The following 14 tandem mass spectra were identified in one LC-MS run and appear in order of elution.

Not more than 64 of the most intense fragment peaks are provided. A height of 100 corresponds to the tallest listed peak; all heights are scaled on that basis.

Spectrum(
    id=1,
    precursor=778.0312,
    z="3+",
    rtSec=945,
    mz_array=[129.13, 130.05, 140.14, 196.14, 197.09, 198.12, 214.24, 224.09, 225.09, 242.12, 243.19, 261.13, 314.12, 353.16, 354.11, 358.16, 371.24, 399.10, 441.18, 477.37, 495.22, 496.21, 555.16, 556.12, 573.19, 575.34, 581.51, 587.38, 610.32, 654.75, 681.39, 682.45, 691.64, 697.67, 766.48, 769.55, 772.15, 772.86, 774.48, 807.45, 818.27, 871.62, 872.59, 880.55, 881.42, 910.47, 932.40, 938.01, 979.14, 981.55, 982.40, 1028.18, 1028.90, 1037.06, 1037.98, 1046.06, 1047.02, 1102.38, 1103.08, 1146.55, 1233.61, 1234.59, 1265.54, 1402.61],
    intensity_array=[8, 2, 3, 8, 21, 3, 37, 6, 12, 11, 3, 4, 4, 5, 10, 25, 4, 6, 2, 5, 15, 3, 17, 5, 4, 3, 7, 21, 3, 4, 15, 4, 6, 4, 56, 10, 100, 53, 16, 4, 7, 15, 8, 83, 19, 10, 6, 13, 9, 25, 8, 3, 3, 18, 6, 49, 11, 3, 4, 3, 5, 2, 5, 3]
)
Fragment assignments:
y2: 261.13
y3: 358.16
y4: 495.22
y5: 610.32
y7: 818.27
y8: 932.40
y10: 1146.55
y11: 1233.61
y14^2: 774.48
y16^2: 880.55
y16^3: 587.38
y17^2: 938.01
y18^2: 981.55
y18^3: 654.75
y19^2: 1046.06
y20^2: 1102.38
b2: 242.12
b3: 371.24
b5: 573.19
y1-H2O: 129.13
y16-H2O^2: 871.62
b2-H2O: 224.09
b2-NH3: 225.09
b3-H2O: 353.16
b3-NH3: 354.11
b4-NH3: 441.18
b17-H2O^2: 910.47
b18-H2O^2: 979.14
a2: 214.24
b5-H2O or y15^3: 555.16
y6 or y12^2: 681.39
p-H2O^3: 772.15
y4 iso1: 496.21
y11 iso1: 1234.59
Top hit: QIESDPDADKSTLNHADHPNK [high, 99%]
Mods: none
Intensity explained: 65%
Measured neutral mass: 2331.072 Da

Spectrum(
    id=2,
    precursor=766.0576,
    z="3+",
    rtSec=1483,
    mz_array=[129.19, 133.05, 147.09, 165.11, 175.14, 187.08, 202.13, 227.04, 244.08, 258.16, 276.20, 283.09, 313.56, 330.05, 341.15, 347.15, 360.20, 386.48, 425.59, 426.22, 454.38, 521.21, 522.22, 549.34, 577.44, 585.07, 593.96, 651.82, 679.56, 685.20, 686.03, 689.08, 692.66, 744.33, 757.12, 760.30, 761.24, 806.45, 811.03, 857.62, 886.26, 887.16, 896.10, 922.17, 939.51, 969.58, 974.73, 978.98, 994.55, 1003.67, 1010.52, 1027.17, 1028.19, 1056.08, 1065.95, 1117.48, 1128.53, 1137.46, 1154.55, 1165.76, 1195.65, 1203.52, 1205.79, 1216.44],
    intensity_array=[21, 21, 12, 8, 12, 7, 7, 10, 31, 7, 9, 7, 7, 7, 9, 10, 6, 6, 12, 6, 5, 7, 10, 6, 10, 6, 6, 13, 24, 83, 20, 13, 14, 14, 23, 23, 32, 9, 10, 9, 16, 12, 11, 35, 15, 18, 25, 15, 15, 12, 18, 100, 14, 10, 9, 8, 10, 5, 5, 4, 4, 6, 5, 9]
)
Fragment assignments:
y1: 175.14
y3: 360.20
y12: 1205.79
y13^2: 651.82
y17^2: 886.26
y18^2: 922.17
y19^2: 978.98
y20^2: 1027.17
y20^3: 685.20
b2: 244.08
b3: 341.15
b4: 454.38
b9: 994.55
b20^3: 689.08
b2-NH3: 227.04
p-H2O^3: 760.30
Top hit: DQPLAVDRVPGPSNGPQHAQGR [fairly high, 90%]
Mods: none
Intensity explained: 42%
Measured neutral mass: 2295.151 Da

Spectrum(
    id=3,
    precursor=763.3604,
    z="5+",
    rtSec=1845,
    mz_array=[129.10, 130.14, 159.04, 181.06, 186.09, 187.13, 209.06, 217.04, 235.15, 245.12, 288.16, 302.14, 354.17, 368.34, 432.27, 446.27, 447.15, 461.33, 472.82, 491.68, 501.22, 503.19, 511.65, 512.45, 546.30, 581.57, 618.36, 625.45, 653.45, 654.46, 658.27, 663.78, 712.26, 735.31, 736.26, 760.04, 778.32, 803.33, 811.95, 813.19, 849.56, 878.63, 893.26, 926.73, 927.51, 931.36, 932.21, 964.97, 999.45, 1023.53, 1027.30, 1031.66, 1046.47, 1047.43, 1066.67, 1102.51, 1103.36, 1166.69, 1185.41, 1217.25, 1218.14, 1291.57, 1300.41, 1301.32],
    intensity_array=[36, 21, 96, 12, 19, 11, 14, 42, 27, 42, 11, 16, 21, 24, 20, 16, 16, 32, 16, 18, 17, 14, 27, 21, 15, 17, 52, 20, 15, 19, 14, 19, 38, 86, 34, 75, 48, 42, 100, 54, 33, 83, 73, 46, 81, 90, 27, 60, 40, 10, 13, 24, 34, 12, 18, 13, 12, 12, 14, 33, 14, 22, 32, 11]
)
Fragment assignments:
y4: 432.27
y6: 618.36
y9: 803.33
y10: 931.36
y11: 1046.47
y13^2: 653.45
y18^2: 926.73
y21^2: 1066.67
y22^2: 1102.51
y23^2: 1166.69
y23^3: 778.32
y24^2: 1217.25
y24^3: 811.95
y25^3: 849.56
y29^3: 964.97
b2: 245.12
b3: 302.14
b5: 501.22
b7: 735.31
b7^2: 368.34
b8^2: 461.33
b9^2: 511.65
b19^3: 654.46
a2: 217.04
y26^3 or y17^2: 878.63
p-H2O^5: 760.04
Imm-W: 159.04
b7 iso1: 736.26
y10 iso1: 932.21
y11 iso1: 1047.43
Top hit: DEGKAPHWTSASLTEAAAHPHSPEMKDQGGAGEGLSR [high, 99%]
Mods: none
Intensity explained: 61%
Measured neutral mass: 3811.766 Da

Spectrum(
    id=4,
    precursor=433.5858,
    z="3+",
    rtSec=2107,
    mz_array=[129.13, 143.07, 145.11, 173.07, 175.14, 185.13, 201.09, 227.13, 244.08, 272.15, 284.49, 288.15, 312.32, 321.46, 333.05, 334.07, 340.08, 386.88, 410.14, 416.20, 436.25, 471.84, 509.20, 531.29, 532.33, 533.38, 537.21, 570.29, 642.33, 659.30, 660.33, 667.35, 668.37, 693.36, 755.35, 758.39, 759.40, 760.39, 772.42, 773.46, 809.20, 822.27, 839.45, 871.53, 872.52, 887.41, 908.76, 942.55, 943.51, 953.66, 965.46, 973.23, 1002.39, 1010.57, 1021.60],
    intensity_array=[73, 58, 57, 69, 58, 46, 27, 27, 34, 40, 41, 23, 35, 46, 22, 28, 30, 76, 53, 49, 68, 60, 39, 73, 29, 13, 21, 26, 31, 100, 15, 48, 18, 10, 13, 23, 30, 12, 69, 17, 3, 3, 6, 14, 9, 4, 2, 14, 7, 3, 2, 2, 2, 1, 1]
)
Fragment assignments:
y1: 175.14
y2: 288.15
y3: 416.20
y4: 531.29
y5: 659.30
y6: 772.42
y6^2: 386.88
y7: 871.53
y7^2: 436.25
y8: 942.55
y8^2: 471.84
b2: 244.08
b2-NH3: 227.13
b3-NH3: 340.08
b4-H2O: 410.14
y4 iso1: 532.33
y5 iso1: 660.33
y6 iso1: 773.46
y7 iso1: 872.52
y8 iso1: 943.51
Top hit: QDLAVLQDKLR [high, 99%]
Mods: none
Intensity explained: 49%
Measured neutral mass: 1297.736 Da

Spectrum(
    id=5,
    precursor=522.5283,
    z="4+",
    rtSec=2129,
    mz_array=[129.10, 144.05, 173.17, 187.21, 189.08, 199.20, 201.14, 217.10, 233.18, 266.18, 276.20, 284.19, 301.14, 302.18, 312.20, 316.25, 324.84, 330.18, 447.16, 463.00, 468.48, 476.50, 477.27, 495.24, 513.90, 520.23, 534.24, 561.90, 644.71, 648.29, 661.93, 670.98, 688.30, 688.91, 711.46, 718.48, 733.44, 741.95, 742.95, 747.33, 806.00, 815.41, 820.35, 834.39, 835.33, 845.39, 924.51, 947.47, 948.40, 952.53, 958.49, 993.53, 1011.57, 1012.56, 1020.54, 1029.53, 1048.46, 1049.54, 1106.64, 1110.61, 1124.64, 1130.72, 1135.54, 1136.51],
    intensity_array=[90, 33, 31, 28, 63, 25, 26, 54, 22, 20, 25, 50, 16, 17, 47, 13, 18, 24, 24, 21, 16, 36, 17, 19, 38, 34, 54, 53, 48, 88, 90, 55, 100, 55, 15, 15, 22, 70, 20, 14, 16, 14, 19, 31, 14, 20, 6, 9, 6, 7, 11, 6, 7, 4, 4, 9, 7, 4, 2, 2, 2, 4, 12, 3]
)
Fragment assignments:
y2: 284.19
y3: 447.16
y4: 534.24
y5: 648.29
y5^2: 324.84
y6: 747.33
y7: 834.39
y8: 947.47
y9: 1048.46
y10: 1135.54
y13^2: 741.95
y13^3: 495.24
y14^2: 806.00
b2: 217.10
b3: 330.18
b7: 815.41
b8: 952.53
b9^2: 520.23
b12^2: 670.98
y1-H2O: 129.10
y2-H2O: 266.18
b3-H2O: 312.20
b10-H2O^2: 561.90
b12-H2O^2: 661.93
b13-H2O^2: 711.46
a2: 189.08
a3: 302.18
a8: 924.51
a9: 1011.57
y7 iso1: 835.33
y8 iso1: 948.40
y9 iso1: 1049.54
y10 iso1: 1136.51
Top hit: DTLFKPLHSTLSVNSYHK [high, 99%]
Mods: none
Intensity explained: 60%
Measured neutral mass: 2086.084 Da

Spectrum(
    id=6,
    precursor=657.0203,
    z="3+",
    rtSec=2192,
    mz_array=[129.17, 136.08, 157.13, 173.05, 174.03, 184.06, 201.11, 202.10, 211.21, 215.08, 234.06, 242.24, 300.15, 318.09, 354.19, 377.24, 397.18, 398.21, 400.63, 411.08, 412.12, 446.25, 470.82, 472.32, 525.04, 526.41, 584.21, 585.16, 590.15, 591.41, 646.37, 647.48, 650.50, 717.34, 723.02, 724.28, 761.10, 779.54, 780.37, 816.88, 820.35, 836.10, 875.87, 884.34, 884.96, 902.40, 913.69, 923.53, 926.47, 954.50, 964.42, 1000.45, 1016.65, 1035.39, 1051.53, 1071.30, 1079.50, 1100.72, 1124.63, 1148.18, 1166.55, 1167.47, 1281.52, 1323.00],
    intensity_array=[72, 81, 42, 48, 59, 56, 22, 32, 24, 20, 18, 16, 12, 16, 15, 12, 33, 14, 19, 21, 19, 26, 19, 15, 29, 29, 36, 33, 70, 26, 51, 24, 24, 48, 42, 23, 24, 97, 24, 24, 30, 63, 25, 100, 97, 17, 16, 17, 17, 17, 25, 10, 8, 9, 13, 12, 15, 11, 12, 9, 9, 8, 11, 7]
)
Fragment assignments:
y3: 318.09
y4: 446.25
y6: 646.37
y7: 717.34
y9: 902.40
y14^2: 723.02
y15^2: 779.54
y16^2: 836.10
y17^2: 884.34
y17^3: 590.15
b2: 202.10
b9: 954.50
b11: 1124.63
y1-H2O: 129.17
y3-H2O: 300.15
b2-H2O: 184.06
a2: 174.03
y6 iso1: 647.48
Top hit: NSPLLDRASLGQASIQNGK [high, 99%]
Mods: none
Intensity explained: 43%
Measured neutral mass: 1968.039 Da

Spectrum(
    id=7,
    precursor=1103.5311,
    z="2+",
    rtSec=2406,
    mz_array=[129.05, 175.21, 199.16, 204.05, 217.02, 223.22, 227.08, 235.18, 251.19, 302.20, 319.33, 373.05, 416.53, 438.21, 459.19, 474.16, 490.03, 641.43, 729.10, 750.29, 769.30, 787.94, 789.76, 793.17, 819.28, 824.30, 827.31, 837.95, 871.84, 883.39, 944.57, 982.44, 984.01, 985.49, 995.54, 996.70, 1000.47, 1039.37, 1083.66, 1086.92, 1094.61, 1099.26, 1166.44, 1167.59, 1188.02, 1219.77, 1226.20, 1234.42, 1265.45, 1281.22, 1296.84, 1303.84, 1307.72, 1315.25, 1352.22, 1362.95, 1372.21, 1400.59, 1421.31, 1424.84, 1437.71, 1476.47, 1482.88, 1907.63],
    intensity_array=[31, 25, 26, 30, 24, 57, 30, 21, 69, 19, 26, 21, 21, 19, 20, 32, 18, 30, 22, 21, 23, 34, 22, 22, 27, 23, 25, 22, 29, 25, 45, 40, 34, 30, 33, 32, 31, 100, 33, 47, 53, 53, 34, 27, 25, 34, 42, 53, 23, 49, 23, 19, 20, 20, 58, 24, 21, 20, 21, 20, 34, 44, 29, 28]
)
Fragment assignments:
y1: 175.21
y10: 982.44
y11: 1039.37
y15: 1437.71
b2: 251.19
b7: 769.30
b9: 995.54
b11: 1167.59
b14-H2O: 1400.59
a2: 223.22
p-H2O^2: 1094.61
Top hit: HISSSQELLGDGPPGPGSPMSR [fairly high, 90%]
Mods: none
Intensity explained: 24%
Measured neutral mass: 2205.048 Da

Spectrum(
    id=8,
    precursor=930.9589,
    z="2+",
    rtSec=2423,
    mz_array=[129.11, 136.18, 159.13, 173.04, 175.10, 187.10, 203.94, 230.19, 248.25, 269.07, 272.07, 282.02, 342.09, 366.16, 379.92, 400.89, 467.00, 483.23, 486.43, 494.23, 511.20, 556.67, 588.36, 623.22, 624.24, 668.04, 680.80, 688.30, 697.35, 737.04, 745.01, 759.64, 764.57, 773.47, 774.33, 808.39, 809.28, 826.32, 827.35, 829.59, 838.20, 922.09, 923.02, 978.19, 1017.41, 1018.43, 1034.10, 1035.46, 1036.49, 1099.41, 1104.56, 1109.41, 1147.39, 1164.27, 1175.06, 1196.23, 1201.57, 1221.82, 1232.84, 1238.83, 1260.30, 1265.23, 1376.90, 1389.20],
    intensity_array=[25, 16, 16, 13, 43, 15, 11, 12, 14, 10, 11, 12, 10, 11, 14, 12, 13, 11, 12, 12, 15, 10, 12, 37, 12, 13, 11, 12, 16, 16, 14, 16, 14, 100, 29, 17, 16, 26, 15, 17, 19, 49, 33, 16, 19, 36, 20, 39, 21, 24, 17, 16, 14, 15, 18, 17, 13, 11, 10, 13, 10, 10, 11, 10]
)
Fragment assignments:
y1: 175.10
y3: 494.23
y4: 623.22
y8: 1035.46
y11^2: 668.04
y13^2: 745.01
y14^2: 773.47
b2: 187.10
b8: 697.35
b9: 826.32
y8-H2O: 1017.41
y8-NH3: 1018.43
b9-H2O: 808.39
a2: 159.13
p-H2O^2: 922.09
y4 iso1: 624.24
b9 iso1: 827.35
y8 iso1: 1036.49
Top hit: SVEGPGGLEPSLDEYRR [high, 99%]
Mods: none
Intensity explained: 43%
Measured neutral mass: 1859.903 Da

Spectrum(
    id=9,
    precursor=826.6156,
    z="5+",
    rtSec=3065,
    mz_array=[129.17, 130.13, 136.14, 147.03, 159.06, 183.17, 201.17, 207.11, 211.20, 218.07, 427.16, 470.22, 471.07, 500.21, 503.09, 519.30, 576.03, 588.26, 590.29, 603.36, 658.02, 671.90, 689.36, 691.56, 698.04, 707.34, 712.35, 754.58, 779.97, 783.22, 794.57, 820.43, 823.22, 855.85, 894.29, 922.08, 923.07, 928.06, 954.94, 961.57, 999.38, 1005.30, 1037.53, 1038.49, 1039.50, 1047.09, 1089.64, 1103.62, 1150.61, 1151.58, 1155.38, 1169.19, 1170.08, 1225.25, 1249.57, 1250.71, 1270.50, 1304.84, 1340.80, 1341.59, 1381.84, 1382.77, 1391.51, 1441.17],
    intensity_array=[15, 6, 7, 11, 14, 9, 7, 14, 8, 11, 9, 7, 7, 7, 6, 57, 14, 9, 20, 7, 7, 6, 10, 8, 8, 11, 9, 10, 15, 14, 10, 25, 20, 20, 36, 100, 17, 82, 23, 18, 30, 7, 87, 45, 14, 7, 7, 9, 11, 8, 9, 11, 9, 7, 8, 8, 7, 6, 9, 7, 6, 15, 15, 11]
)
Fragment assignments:
y1: 147.03
y2: 218.07
y6: 588.26
y8^2: 427.16
y10: 1037.53
y10^2: 519.30
y11: 1150.61
y11^2: 576.03
y12: 1249.57
y15^2: 783.22
b9: 1005.30
b9^2: 503.09
b11^2: 603.36
b12^2: 671.90
b13^2: 707.34
b19^3: 712.35
b20^2: 1103.62
b21^2: 1169.19
b21^3: 779.97
b23^3: 855.85
b24^2: 1340.80
b24^3: 894.29
b25^2: 1391.51
b25^3: 928.06
b36^3: 1304.84
y2-NH3: 201.17
a2: 207.11
Imm-Y: 136.14
y10 iso1: 1038.49
y11 iso1: 1151.58
Top hit: SFSSDRSHTLSHASYLRDSAMIDDTVVIPSHQVSALAK [high, 99%]
Mods: none
Intensity explained: 54%
Measured neutral mass: 4128.042 Da

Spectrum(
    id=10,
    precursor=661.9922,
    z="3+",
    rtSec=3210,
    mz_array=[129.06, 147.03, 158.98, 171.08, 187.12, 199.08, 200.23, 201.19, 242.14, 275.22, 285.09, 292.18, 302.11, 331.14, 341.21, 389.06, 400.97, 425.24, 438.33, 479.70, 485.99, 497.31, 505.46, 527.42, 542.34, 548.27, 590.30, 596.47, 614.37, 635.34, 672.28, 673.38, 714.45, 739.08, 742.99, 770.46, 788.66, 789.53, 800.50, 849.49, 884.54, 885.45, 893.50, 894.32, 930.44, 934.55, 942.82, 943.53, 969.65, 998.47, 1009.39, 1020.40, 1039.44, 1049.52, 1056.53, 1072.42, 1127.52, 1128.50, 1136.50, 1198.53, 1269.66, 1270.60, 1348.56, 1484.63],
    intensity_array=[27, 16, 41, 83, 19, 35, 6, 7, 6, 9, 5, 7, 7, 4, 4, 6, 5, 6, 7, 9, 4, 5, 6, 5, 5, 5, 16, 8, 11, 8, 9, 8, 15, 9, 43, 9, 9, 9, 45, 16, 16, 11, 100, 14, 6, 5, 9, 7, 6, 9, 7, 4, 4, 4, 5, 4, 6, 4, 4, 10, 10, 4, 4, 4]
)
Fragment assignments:
y1: 147.03
y2: 275.22
y3: 438.33
y5: 714.45
y7: 998.47
y8: 1127.52
y9: 1198.53
y10: 1269.66
y10^2: 635.34
y12: 1484.63
y12^2: 742.99
y13^2: 800.50
y14^2: 893.50
y15^2: 942.82
b2: 199.08
y1-H2O: 129.06
y14-H2O^2: 884.54
a2: 171.08
Imm-W: 158.98
y8 iso1: 1128.50
Top hit: VVWDSQAAEHFFEYKK [high, 99%]
Mods: none
Intensity explained: 61%
Measured neutral mass: 1982.955 Da

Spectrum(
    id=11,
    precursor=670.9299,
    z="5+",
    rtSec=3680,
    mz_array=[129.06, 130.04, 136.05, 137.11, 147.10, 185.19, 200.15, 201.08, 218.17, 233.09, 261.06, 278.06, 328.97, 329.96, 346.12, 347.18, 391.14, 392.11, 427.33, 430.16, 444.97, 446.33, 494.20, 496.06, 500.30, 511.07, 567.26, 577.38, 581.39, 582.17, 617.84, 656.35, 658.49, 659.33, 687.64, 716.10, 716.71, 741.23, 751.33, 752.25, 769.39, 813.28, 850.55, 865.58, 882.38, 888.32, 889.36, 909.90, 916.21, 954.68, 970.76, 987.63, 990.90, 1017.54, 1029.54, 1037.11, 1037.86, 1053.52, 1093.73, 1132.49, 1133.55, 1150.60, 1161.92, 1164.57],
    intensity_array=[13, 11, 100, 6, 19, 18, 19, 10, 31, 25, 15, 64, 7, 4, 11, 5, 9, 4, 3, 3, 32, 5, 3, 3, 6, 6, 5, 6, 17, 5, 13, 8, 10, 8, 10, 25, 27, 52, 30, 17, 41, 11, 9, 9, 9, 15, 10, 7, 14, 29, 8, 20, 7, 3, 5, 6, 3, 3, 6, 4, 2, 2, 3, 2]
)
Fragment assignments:
y1: 147.10
y2: 218.17
y4: 494.20
y5: 581.39
y7: 751.33
y8: 888.32
y8^2: 444.97
y11^2: 617.84
y15^2: 865.58
y17^2: 970.76
y21^3: 813.28
y24^3: 916.21
y25^3: 954.68
y26^3: 987.63
b2: 278.06
b3: 391.14
b9: 1029.54
y1-H2O: 129.06
y2-H2O: 200.15
b2-NH3: 261.06
Imm-Y: 136.05
y7 iso1: 752.25
y8 iso1: 889.36
Top hit: YNLVDDGHDLRIPLHNEDAFQHGISFEAK [high, 99%]
Mods: none
Intensity explained: 56%
Measured neutral mass: 3349.613 Da

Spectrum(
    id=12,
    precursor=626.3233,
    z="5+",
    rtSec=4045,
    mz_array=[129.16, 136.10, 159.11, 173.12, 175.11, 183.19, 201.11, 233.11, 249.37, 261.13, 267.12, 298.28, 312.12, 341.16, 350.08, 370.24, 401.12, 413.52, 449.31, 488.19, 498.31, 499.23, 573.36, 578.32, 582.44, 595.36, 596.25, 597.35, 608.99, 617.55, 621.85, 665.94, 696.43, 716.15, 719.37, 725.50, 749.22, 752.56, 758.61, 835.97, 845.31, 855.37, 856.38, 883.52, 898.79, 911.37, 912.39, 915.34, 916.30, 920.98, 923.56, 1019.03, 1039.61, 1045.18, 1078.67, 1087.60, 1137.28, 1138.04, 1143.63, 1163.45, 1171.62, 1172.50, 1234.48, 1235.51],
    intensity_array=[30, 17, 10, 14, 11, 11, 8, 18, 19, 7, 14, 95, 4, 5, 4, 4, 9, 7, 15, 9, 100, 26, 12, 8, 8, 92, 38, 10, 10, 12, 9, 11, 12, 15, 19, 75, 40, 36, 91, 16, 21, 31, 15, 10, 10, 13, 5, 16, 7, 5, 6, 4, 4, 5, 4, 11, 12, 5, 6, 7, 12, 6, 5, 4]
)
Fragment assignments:
y1: 175.11
y3: 401.12
y3^2: 201.11
y4: 498.31
y5: 595.36
y5^2: 298.28
y7: 855.37
y15^2: 883.52
b2: 267.12
b8: 915.34
b10: 1163.45
b10^2: 582.44
b11: 1234.48
b18^3: 696.43
b19^2: 1087.60
b19^3: 725.50
b20^2: 1137.28
b19-H2O^2: 1078.67
y5-NH3 or y10^2: 578.32
b20^3 or y6: 758.61
Imm-Y: 136.10
y4 iso1: 499.23
y7 iso1: 856.38
b8 iso1: 916.30
b11 iso1: 1235.51
Top hit: HEEEAFTAFTAKPEDRLNSVPYPPLLR [high, 99%]
Mods: none
Intensity explained: 59%
Measured neutral mass: 3126.580 Da

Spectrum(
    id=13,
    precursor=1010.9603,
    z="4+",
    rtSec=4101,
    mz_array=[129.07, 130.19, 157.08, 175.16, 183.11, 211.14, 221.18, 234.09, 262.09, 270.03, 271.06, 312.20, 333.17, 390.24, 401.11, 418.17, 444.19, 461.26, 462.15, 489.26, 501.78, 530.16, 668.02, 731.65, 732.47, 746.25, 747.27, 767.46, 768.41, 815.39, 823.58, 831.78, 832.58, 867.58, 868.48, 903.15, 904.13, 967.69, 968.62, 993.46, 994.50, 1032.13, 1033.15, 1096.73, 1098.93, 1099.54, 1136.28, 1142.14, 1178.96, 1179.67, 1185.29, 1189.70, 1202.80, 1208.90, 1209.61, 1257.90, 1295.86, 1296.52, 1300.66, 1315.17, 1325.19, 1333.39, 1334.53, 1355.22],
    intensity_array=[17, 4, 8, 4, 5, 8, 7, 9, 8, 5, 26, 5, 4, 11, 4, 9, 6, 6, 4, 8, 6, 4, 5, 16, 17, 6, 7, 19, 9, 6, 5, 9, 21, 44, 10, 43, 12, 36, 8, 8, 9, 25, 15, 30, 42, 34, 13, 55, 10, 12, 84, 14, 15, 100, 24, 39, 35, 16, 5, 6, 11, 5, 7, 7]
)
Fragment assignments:
y1: 175.16
y8^2: 501.78
y14^2: 767.46
y16^2: 867.58
y17^2: 903.15
y18^2: 967.69
y19^2: 1032.13
y20^2: 1096.73
y20^3: 731.65
y22^2: 1189.70
y30^3: 1098.93
y31^3: 1142.14
y32^3: 1185.29
y33^3: 1208.90
y34^3: 1257.90
y35^3: 1295.86
b3: 271.06
b4: 418.17
b5: 489.26
b7: 747.27
b12: 1333.39
b15^2: 832.58
b4-NH3: 401.11
a2: 129.07
a4: 390.24
a5: 461.26
y23^3 or y15^2: 831.78
Top hit: GVNFAEEPMRSDSENGEEEEAAEAGAFNAPVINRFTR [high, 99%]
Mods: none
Intensity explained: 67%
Measured neutral mass: 4039.812 Da

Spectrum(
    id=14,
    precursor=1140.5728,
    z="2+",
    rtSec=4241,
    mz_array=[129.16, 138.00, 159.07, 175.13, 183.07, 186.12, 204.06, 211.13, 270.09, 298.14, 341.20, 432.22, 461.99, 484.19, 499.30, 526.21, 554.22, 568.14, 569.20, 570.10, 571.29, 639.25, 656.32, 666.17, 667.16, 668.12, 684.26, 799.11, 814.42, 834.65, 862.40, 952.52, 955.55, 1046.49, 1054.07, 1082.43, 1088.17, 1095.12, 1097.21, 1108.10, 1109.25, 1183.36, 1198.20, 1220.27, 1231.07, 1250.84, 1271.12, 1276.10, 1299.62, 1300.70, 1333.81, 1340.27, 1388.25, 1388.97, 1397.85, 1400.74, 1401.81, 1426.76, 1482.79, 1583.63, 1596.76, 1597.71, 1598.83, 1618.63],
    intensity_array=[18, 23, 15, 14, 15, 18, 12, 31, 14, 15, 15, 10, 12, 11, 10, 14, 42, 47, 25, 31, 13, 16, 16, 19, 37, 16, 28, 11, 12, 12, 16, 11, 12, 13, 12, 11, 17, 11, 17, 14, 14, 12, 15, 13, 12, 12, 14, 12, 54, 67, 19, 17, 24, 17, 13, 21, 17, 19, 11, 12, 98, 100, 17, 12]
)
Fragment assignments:
y1: 175.13
y4: 432.22
y14: 1299.62
y15: 1400.74
y17: 1596.76
y17^2: 799.11
b2: 186.12
b8: 684.26
b7-NH3: 554.22
b8-NH3: 667.16
b10-H2O: 862.40
a8: 656.32
Imm-W: 159.07
b8-NH3 iso1: 668.12
y15 iso1: 1401.81
y17 iso1: 1597.71
Top hit: NAAGEAGLPVTPGSGPWGSAASLGR [fairly high, 90%]
Mods: none
Intensity explained: 39%
Measured neutral mass: 2279.131 Da

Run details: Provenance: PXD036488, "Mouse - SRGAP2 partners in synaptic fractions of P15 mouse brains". Source species: Mus musculus. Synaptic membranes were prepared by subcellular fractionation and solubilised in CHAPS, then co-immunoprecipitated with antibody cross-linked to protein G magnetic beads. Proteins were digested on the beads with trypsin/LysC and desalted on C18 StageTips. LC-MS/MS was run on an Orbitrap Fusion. Recorded for this sample: strain: Swiss; material: brain synaptic membrane fraction; time: postnatal day 15; extract: co-immunoprecipitation, on-bead tryptic digest. Proteolytic enzyme: trypsin. Acquisition details: instrument Orbitrap Fusion, fragmentation HCD. Expect fragment mass errors of up to 0.5 m/z.